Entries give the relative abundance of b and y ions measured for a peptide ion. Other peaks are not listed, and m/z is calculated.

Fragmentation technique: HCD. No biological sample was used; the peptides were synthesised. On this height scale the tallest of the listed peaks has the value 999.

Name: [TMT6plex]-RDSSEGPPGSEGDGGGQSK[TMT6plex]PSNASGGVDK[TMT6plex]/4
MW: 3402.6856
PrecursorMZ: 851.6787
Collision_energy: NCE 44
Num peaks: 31
193.6393 30 b1^2+
251.1528 140 b2^2+
294.6688 60 b3^2+
338.1848 70 b4^2+
376.2757 999 y1
386.2713 150 b1
402.7061 250 b5^2+
431.2168 380 b6^2+
479.7432 649 b7^2+
491.3027 310 y2
501.2982 120 b2
528.2696 130 b8^2+
556.7803 120 b9^2+
588.3303 50 b3
590.3711 80 y3
647.3926 160 y4
675.3623 60 b4
704.4140 240 y5
750.8419 110 b13^2+
779.3525 40 b14^2+
791.4460 240 y6
804.4049 370 b5
836.3740 30 b16^2+
861.4264 420 b6
958.4791 70 b7
976.5261 70 y8
1063.5581 50 y9
1112.5533 40 b9
1160.6108 280 y10
1300.6512 60 y24^2+
1500.6764 50 b13

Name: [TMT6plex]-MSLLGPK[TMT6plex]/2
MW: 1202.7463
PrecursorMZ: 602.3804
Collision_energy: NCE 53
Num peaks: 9
361.2107 579 b1
376.2757 310 y1
448.2427 999 b2
473.3285 210 y2
530.3500 210 y3
561.3268 340 b3
643.4340 70 y4
674.4108 60 b4
731.4323 40 b5

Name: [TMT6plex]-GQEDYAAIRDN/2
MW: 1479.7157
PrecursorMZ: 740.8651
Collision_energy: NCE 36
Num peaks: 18
133.0608 10 y1
248.0877 20 y2
287.1917 140 b1
404.1888 90 y3
415.2502 120 b2
517.2729 50 y4
544.2928 130 b3
588.3100 60 y5
617.3249 180 b9^2+
659.3198 999 b4
674.8384 290 b10^2+
822.4105 809 y7
893.4202 250 b6
937.4374 100 y8
964.4573 340 b7
1066.4800 40 y9
1077.5414 60 b8
1194.5386 20 y10

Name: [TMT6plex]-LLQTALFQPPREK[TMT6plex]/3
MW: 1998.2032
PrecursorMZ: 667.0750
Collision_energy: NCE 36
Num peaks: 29
343.2543 768 b1
376.2757 230 y1
379.7397 19 y4^2+
428.2661 403 y5^2+
456.3383 423 b2
492.2954 96 y6^2+
505.3183 135 y2
565.8296 115 y7^2+
584.3969 346 b3
622.3716 154 y8^2+
657.8902 230 y9^2+
685.4446 307 b4
708.4141 423 y10^2+
747.9533 58 b11^2+
756.4817 672 b5
758.4722 135 y4
772.4434 577 y11^2+
812.4746 58 b12^2+
828.9854 999 y12^2+
855.5250 768 y5
869.5658 749 b6
983.5836 154 y6
1016.6342 327 b7
1130.6520 288 y7
1144.6927 327 b8
1243.7361 173 y8
1314.7732 154 y9
1415.8208 173 y10
1543.8794 77 y11

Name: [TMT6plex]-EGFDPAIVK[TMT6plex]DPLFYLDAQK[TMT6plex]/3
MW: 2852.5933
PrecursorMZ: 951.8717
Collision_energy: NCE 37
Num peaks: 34
359.2128 130 b1
376.2757 190 y1
416.2343 70 b2
504.3343 100 y2
563.3027 80 b3
575.3714 400 y3
678.3297 999 b4
690.3984 150 y4
708.4186 110 b9^2+
765.9321 869 b10^2+
775.3824 20 b5
803.4824 110 y5
814.4584 30 b11^2+
846.4195 120 b6
871.0005 90 b12^2+
898.5215 50 y11^2+
944.5347 80 b13^2+
948.0558 50 y12^2+
959.5035 100 b7
966.5458 130 y6
1004.5978 30 y13^2+
1026.0663 50 b14^2+
1058.5720 60 b8
1082.6084 10 b15^2+
1088.6427 250 y15^2+
1113.6141 100 y7
1140.1218 70 b16^2+
1175.6404 20 b17^2+
1226.6982 20 y8
1248.2012 10 y18^2+
1323.7510 330 y9
1438.7780 50 y10
1530.8568 30 b10
1796.0359 10 y11